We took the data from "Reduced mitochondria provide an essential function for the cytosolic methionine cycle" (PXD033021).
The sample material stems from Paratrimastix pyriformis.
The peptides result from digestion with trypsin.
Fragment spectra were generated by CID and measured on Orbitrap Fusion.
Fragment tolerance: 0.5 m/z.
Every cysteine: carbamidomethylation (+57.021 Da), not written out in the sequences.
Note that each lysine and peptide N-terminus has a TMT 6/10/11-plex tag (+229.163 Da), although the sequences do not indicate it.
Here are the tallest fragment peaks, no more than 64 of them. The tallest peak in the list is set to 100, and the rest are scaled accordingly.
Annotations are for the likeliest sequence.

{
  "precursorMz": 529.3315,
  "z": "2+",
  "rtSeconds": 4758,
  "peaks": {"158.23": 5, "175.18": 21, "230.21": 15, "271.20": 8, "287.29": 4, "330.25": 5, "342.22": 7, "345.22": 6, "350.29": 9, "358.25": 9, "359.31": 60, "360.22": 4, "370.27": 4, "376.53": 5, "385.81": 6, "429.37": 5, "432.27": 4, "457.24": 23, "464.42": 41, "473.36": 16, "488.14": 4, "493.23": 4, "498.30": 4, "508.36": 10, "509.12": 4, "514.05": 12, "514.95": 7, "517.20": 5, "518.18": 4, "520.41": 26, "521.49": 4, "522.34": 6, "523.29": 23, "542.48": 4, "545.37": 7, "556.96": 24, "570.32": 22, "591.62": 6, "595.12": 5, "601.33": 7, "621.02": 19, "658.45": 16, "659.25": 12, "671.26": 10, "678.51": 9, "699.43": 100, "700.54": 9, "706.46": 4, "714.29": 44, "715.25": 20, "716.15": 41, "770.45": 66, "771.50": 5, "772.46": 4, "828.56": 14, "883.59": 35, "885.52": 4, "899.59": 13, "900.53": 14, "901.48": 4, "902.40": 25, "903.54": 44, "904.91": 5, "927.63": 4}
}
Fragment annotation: 175.18 [y1] | 271.20 [y2-NH3] | 287.29 [b1] | 330.25 [a2] | 342.22 [y3-NH3] | 358.25 [b2] | 359.31 [y3] | 360.22 [y3 isotope] | 429.37 [a3] | 457.24 [b3] | 520.41 [parent-H2O 2+] | 570.32 [b4] | 601.33 [y5] | 699.43 [b5] | 770.45 [b6] | 883.59 [b7]
First choice: GAVIEALR
Posterior probability: 99%
Modified residues: only the fixed ones; Monoisotopic mass: 1056.6494 Da; Bonds covered: 7 of 7; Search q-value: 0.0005; Protein's organism: Paratrimastix pyriformis; Neutral mass: 1056.648 Da; Stretches of unproven order: none